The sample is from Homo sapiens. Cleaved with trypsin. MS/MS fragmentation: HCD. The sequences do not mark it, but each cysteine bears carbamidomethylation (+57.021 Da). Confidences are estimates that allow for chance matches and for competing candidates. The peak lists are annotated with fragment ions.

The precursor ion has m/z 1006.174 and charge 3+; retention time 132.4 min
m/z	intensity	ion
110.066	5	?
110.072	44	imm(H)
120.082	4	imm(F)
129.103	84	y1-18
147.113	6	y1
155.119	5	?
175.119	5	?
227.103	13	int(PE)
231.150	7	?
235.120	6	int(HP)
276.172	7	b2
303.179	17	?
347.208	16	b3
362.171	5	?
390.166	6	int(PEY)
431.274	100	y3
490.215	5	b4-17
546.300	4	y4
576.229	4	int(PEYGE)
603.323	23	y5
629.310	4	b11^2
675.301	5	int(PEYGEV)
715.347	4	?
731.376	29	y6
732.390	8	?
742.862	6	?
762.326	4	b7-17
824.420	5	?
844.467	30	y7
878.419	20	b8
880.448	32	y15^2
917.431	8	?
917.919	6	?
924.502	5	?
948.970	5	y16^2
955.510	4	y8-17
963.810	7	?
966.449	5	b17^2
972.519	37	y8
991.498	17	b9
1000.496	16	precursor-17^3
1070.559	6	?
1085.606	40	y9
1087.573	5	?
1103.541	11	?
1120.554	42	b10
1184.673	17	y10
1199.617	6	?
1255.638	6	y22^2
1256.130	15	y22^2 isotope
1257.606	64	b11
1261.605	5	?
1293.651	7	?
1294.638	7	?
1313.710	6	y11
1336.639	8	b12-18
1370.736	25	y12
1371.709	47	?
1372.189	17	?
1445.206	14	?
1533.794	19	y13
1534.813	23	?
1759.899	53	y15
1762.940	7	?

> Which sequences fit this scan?
KFACNGTVIEHPEYGEVIQLQGDQRK [near certain]

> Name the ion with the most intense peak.
Peak m/z 431.274 -> y3: the last 3 residues (QRK), charge 1+.